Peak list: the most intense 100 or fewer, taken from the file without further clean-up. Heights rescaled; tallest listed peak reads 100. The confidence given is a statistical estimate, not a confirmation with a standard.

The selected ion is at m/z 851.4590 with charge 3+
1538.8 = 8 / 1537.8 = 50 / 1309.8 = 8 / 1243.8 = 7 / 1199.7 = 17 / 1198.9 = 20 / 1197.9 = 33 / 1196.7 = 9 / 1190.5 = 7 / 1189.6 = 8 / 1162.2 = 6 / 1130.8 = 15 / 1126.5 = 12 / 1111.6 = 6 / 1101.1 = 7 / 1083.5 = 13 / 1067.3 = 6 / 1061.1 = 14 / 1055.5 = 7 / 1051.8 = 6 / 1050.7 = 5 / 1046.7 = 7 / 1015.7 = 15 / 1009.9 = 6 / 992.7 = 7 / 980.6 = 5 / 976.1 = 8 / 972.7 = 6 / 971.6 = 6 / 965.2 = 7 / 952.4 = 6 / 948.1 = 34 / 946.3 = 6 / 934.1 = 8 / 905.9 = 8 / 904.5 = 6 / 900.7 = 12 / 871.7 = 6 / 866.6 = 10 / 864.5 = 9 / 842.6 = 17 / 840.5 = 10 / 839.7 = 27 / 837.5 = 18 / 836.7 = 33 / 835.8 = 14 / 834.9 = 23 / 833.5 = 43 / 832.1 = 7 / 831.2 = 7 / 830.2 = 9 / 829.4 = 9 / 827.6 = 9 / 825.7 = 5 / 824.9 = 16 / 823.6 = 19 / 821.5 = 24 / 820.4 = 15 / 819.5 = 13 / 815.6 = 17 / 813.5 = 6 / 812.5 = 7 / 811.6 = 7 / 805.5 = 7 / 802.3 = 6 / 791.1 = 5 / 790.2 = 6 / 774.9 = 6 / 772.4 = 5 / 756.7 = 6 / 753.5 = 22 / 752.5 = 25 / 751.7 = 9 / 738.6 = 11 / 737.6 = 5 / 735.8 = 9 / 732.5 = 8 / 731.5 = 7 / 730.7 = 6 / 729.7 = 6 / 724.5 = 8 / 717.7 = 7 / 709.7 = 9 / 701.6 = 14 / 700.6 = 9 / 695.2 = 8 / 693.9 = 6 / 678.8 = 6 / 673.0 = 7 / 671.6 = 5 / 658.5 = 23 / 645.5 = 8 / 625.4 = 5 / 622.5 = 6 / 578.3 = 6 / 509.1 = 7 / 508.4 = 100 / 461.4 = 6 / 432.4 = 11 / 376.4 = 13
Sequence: (+229.16)-AC(+57.02)YELGC(+57.02)LLLDK(+229.16)PETVGR
Reliability: very strong, 99%
Modified residues: a TMT 6/10/11-plex tag on the N-terminus, carbamidomethylation on C2, carbamidomethylation on C7 and a TMT 6/10/11-plex tag on K12 | Error: +0.3 ppm | Bond coverage: 14 of 17 | Protein: Tetratricopeptide repeat protein 39C (TTC39C, Q8N584) | Protein positions: 528-545 | Species: Homo sapiens | Observed mass: 2551.355 Da | Specificity: one end was not made by the enzyme
Fragment ions:
y4: 432.4
y6: 658.5
y7: 1015.7
y7^2+: 508.4
y8: 1130.8
y9: 1243.8
y9^2+: 622.5
y11^2+: 735.8
y12^2+: 815.6
y14^2+: 900.7
y15^2+: 965.2
y16^2+: 1046.7
y17^3+: 751.7
b2: 461.4
b5: 866.6
b7: 1083.5
b8: 1196.7
b9: 1309.8
b11: 1537.8
b12^2+: 948.1
b14^2+: 1061.1
b17^2+: 1189.6
b11 M+1: 1538.8

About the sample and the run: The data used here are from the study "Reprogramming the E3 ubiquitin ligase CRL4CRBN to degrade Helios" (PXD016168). The material is from Homo sapiens. Sample details: run type: fraction series; strain: Jurkat; material: cells; health: T-cell acute lymphoblastic leukemia cell line; time: 4 hours; tmt channels: vehicle (DMSO) x3, ALV1 1 µM, ALV2 1 µM; fraction: 21. The proteins were cleaved with trypsin. Note that the data were acquired on Orbitrap Fusion Lumos with CID fragmentation. The fragment scans are low resolution (about ±0.5 m/z).